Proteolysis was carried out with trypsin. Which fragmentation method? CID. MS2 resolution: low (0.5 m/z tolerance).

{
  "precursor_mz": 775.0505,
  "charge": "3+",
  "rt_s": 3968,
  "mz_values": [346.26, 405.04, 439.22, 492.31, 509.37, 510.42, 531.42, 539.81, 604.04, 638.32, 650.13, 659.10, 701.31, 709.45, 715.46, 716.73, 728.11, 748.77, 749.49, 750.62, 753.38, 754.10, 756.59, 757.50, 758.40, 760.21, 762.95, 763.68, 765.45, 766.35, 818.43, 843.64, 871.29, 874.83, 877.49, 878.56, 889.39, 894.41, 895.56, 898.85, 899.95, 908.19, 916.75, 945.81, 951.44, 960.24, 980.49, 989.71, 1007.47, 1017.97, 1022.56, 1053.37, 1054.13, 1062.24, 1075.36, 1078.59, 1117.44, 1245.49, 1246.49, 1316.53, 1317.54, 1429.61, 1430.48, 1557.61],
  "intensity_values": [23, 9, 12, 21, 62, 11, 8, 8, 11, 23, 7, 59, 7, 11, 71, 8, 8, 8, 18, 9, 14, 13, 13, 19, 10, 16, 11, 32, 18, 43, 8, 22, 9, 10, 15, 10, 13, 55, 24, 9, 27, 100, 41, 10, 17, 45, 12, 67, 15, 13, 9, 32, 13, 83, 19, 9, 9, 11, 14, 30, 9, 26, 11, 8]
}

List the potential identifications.
SIGFSPTQADLQAIQQEYGNR
Assignment confidence: almost certain, 99%
Other contenders: -

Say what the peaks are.
  346.26 y3
  405.04 b4
  492.31 b5
  509.37 y4
  510.42 y4 isotope
  539.81 y9++
  604.04 y10++
  638.32 y5
  650.13 b13-H2O++
  659.10 b13++
  715.46 b14++
  753.38 y13++
  766.35 y6
  818.43 b8
  843.64 b16++
  877.49 y7-NH3
  878.56 y7-NH3 isotope
  889.39 b9
  894.41 y7
  895.56 y7 isotope
  908.19 b17++
  916.75 y16++
  960.24 y17++
  980.49 b18-H2O++
  989.71 b18++
  1007.47 y8
  1017.97 b19++
  1062.24 y19++
  1075.36 b20++
  1078.59 y9
  1117.44 b11
  1245.49 b12
  1316.53 b13
  1317.54 b13 isotope
  1429.61 b14
  1430.48 b14 isotope
  1557.61 b15

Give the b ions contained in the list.
b4, b5, b8, b9, b11, b12, b13, b14, b15, b16, b17, b18, b19 and b20.

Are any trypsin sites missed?
Zero.

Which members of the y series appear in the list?
y3, y4, y5, y6, y7, y8, y9, y10, y13, y16, y17 and y19.